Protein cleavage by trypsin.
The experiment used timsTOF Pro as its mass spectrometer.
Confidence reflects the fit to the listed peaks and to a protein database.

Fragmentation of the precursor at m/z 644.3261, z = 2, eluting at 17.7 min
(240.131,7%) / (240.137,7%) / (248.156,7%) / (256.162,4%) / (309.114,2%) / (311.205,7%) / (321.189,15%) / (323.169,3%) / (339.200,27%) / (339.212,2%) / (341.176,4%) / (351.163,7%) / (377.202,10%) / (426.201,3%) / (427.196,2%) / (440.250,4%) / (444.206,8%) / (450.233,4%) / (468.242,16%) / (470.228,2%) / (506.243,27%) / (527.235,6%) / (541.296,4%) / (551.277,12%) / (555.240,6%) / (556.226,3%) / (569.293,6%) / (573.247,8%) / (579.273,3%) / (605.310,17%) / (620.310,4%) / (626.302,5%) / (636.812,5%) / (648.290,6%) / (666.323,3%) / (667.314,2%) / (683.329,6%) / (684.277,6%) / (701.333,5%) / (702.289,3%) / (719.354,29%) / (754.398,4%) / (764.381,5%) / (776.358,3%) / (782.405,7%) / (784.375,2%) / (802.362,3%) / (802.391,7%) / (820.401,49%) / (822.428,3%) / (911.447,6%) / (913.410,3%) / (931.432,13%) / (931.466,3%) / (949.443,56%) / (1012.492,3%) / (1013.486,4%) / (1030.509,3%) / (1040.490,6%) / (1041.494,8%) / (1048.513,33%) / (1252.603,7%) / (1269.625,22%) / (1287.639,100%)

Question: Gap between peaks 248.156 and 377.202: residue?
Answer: Peak-to-peak difference 129.046; matches glutamate (E), residue mass 129.043.

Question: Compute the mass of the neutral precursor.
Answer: 1286.638 Da, obtained as 2 × (m/z − 1.00728).

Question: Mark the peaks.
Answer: 248.16 y2 | 377.20 y3 | 506.24 y4 | 605.31 y5 | 719.35 y6 | 820.40 y7 | 949.44 y8 | 1048.51 y9 | 240.14 b2 | 339.20 b3 | 468.24 b4 | 569.29 b5 | 683.33 b6 | 782.41 b7 | 911.45 b8 | 1040.49 b9 | 701.33 y6-H2O | 802.39 y7-H2O | 931.43 y8-H2O | 1030.51 y9-H2O | 321.19 b3-H2O | 450.23 b4-H2O | 551.28 b5-H2O | 764.38 b7-H2O | 311.21 a3 | 440.25 a4 | 541.30 a5 | 1012.49 a9 | 1287.64 parent | 444.21 int. VETN | 1041.49 b9 isotope

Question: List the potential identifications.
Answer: (pyro)-QKVETNVEETK
Reliability: 0.99